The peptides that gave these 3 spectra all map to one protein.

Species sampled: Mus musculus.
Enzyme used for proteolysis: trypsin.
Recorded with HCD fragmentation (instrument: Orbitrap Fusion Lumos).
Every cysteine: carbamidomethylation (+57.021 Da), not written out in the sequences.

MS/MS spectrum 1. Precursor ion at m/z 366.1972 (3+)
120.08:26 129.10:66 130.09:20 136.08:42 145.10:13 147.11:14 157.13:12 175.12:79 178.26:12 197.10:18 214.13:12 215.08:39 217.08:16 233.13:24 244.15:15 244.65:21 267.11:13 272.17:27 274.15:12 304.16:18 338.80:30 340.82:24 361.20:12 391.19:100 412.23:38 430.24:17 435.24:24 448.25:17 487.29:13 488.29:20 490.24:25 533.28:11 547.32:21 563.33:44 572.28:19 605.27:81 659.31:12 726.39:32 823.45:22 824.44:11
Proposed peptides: {"TTAPYKYPR": 0.99}
Peak identities: 175.12 (y1); 272.17 (y2); 435.24 (y3); 563.33 (y4); 726.39 (y5); 823.45 (y6); 412.23 (y6 2+); 136.08 (immonium Y)

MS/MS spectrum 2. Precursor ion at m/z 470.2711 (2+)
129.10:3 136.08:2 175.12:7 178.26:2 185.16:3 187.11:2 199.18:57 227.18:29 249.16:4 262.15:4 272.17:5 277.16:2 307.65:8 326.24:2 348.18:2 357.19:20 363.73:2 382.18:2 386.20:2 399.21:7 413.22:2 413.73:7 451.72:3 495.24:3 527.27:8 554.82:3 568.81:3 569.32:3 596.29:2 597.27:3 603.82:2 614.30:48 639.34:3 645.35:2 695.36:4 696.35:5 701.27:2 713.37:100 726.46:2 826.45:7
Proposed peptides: {"LIVSQHSR": 0.99}
Peak identities: 175.12 (y1); 262.15 (y2); 399.21 (y3); 527.27 (y4); 614.30 (y5); 307.65 (y5 2+); 713.37 (y6); 357.19 (y6 2+); 826.45 (y7); 413.73 (y7 2+); 227.18 (b2); 326.24 (b3); 382.18 (y3-NH3); 596.29 (y5-H2O); 597.27 (y5-NH3); 695.36 (y6-H2O); 696.35 (y6-NH3); 348.18 (y6-H2O 2+); 199.18 (a2); 187.11 (internal VS)

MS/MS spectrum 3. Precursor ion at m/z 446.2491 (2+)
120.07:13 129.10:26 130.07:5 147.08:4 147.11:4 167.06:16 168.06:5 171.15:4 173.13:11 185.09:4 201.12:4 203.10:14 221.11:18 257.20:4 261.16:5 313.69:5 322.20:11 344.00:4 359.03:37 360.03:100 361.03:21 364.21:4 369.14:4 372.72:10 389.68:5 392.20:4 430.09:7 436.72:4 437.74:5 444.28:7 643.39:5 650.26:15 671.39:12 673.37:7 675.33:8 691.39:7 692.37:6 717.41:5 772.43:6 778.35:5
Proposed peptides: {"KKEWVTT": 0.98}
Peak identities: 120.07 (y1); 221.11 (y2); 257.20 (b2); 671.39 (b5); 772.43 (b6); 203.10 (y2-H2O); 643.39 (a5); 437.74 (p-NH3 2+)

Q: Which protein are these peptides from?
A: Acyl-coenzyme A synthetase ACSM3, mitochondrial (Acsm3, Q3UNX5).

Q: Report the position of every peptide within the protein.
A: LIVSQHSR (189-196), TTAPYKYPR (543-551), KKEWVTT (574-580).

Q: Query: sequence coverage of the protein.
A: covered=24; length=580 residues; coverage=4%